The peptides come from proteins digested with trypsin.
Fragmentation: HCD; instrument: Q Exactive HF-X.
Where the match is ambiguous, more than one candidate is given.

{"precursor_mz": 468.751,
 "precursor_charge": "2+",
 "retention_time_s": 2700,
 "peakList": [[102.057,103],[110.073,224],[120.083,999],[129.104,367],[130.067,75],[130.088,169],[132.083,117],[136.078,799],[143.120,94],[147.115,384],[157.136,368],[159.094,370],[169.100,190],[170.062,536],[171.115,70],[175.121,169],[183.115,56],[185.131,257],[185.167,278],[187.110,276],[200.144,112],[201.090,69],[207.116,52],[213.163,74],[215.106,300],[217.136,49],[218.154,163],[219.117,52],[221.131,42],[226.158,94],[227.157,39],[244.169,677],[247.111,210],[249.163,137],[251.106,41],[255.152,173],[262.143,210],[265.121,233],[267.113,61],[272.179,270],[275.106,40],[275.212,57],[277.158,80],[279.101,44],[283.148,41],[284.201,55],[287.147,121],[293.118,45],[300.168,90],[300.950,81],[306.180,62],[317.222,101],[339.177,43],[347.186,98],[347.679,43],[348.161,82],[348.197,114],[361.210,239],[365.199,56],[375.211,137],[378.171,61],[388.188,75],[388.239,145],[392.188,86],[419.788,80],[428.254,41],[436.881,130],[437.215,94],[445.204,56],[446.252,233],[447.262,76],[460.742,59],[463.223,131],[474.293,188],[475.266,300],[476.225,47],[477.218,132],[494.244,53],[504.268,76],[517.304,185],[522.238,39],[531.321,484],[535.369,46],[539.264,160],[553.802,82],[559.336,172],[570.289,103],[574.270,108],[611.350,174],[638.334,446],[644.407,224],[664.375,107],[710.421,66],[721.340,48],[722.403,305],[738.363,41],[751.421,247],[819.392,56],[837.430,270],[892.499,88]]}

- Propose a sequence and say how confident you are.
  1. VDYLAMPK (prob. 0.90)

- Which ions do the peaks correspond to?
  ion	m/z
immonium Y	136.08
y2	244.17
y1	147.12
y1-H2O	129.10
y6	722.40
b2	215.11
a2	187.11
y7	837.43
y4	446.25
y5	559.34
y1-NH3	130.09
y3	375.21
internal-DYLA	463.22
internal-YLA	348.20
y2-H2O	226.16
internal-DYL	392.19
b3	378.17

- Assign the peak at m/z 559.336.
  The peak at m/z 559.336 is y5: the last 5 residues (LAMPK), charge 1+.

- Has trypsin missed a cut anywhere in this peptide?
  Zero.

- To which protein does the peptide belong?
  UDP-N-acetylenolpyruvoylglucosamine reductase (murB, A0A9Q3XTQ2, Leuconostoc gasicomitatum), residues 26 to 33.